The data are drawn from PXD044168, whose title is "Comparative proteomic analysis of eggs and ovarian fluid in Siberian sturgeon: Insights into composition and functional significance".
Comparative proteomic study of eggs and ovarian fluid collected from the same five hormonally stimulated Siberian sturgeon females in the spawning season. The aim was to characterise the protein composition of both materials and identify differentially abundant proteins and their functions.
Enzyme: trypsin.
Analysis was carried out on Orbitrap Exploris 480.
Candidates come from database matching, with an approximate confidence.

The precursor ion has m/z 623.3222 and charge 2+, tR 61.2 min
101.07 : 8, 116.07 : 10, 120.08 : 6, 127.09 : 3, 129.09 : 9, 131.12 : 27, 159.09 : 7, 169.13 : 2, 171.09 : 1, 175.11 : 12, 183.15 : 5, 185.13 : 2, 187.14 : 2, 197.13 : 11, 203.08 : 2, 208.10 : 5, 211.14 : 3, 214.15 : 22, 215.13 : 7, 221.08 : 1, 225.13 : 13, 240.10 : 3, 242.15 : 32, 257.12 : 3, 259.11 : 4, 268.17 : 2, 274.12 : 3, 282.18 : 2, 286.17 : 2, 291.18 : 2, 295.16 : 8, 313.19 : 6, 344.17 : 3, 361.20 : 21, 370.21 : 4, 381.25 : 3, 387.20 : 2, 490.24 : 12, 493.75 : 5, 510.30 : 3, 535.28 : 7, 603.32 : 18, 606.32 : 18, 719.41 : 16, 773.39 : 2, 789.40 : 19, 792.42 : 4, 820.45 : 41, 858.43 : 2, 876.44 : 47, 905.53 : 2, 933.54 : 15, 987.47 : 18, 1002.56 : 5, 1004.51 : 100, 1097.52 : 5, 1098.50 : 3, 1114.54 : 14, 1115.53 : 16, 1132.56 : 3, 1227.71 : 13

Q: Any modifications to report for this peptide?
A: No, none to report.

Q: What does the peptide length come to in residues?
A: Length: 9 residues.

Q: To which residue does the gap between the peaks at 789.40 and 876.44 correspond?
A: The gap amounts to 87.04; the matching residue is serine (S) at residue mass 87.03.

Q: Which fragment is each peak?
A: 361.20 y2, 490.24 y3, 603.32 y4, 789.40 y5, 876.44 y6, 1132.56 y8, 242.15 b2, 370.21 b3, 344.17 y2-17, 858.43 y6-18, 987.47 y7-17, 493.75 y7-18(2+), 1114.54 y8-18, 1115.53 y8-17, 214.15 a2, 257.12 QQ internal, 274.12 SW internal, 101.07 imm. Q, 159.09 imm. W

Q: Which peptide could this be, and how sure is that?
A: LQQSWLEWR (near certain, 99%)
Further peaks fit a co-eluting peptide: QIAITLAATSTR, 2+, precursor 623.36. Ions: 313.19 b3, 535.28 y5, 606.32 y6, 719.41 y7, 820.45 y8, 933.54 y9